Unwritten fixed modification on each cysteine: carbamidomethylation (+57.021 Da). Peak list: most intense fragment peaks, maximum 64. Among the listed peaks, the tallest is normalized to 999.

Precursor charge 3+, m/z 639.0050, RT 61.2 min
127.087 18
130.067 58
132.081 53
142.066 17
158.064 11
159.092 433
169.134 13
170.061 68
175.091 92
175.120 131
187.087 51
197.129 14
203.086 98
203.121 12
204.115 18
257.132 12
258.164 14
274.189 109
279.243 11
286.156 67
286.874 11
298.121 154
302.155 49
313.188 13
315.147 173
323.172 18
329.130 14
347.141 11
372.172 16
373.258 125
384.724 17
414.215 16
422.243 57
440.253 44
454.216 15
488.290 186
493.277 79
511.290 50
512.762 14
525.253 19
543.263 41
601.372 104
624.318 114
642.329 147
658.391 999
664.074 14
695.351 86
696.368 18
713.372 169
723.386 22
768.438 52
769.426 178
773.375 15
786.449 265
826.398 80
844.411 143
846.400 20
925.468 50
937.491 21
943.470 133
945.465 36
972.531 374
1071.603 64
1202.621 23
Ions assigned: y1 +R 175.120 | y2 +V 274.189 | y3 +V 373.258 | y4 +D 488.290 | y5 +L 601.372 | y6 +G 658.391 | y7 +Q 786.449 | y8 +W 972.531 | y9 +V 1071.603 | b2 +MA 203.086 | b4 +SG 347.141 | b6 +PV 543.263 | b7 +V 642.329 | b8 +A 713.372 | b9 +M 844.411 | b10 +V 943.470 | y7-H2O 768.438 | y7-NH3 769.426 | y7-H2O²⁺ 384.724 | b4-H2O 329.130 | b6-H2O 525.253 | b7-H2O 624.318 | b8-H2O 695.351 | b9-H2O 826.398 | b10-H2O 925.468 | a2 175.091 | PV-CO internal 169.134 | PV internal 197.129 | VW-CO internal 258.164 | VW internal 286.156 | VAM internal 302.155 | WQ internal 315.147 | VWQ internal 414.215 | imm(W) 159.092
ID: MASGPVVAMVWQGLDVVR
Assignment confidence: near certain
PTMs: none; Chemical formula: C85H139N23O23S2; Calculated mass: 1913.9856 Da; Matched intensity: 83%; Residues whose order the peaks leave open: M1-A2, S3-G4, P5-V6

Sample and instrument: The specimen is from Homo sapiens. Tandem mass spectra were obtained by HCD.